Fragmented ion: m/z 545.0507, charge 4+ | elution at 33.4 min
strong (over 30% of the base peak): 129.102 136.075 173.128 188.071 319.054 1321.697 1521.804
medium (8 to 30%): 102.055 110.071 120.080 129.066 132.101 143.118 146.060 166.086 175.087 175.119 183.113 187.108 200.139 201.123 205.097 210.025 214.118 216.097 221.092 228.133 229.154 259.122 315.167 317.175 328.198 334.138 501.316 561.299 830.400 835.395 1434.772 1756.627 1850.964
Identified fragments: y1 166.09 | y12²⁺ 561.30 | y14 1321.70 | y15 1434.77 | y16 1521.80 | y20 1850.96 | b2 214.12 | y2-H2O 205.10 | internal-LGG 228.13 | internal-LGGS 315.17 | F immonium 120.08
Peptide matches: {"VNLGGSKSISISVAR[+14.0157]GGGRGSGF": 0.20, "VNLGGSKSISISVARGGGR[+14.0157]GSGF": 0.20}
Observed mass: 2176.174 Da

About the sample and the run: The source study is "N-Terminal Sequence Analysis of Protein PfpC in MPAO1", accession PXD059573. Source organism: Pseudomonas aeruginosa PAO1. The digest was prepared with chymotrypsin. Acquisition was done on Q Exactive HF.